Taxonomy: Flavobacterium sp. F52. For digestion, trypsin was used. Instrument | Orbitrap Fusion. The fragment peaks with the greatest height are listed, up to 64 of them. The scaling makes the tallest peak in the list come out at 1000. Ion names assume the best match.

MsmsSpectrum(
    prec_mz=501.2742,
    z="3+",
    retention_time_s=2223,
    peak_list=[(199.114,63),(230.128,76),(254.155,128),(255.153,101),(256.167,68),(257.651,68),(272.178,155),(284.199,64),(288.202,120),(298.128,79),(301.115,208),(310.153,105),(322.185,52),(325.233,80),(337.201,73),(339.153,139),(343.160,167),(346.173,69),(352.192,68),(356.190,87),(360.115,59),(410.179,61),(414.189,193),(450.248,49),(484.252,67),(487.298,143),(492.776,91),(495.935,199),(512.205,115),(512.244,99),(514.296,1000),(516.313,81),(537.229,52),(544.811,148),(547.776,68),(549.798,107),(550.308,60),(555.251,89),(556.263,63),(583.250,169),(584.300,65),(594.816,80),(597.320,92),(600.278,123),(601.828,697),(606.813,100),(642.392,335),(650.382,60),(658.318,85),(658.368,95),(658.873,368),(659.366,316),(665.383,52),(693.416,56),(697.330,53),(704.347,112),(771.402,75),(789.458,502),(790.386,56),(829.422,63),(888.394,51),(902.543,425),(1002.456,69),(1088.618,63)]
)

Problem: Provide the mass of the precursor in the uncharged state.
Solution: Multiplying (m/z − 1.00728) by 3 gives a neutral mass of 1500.801 Da.

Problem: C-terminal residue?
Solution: That is arginine (R).

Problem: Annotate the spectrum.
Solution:
mz,ion
514.30,y4
601.83,y10²⁺
789.46,y6
902.54,y7
642.39,y5
301.12,internal NDA
583.25,b5-NH3
343.16,internal IND
272.18,a2
544.81,y9²⁺
487.30,y8²⁺
600.28,b5
288.20,y2
512.21,b4-NH3
658.37,y11²⁺
257.65,y4²⁺
1088.62,y9

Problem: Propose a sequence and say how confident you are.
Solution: {"WINDALFKPEIR": 0.99}

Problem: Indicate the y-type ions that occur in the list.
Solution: y2, y4, y5, y6, y7, y8, y9, y10 and y11.

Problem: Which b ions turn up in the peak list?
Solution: b5.

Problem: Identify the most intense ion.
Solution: mz=514.296; ion=y4; description=the last 4 residues (PEIR), charge 1+

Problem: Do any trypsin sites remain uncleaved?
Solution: No missed cleavages.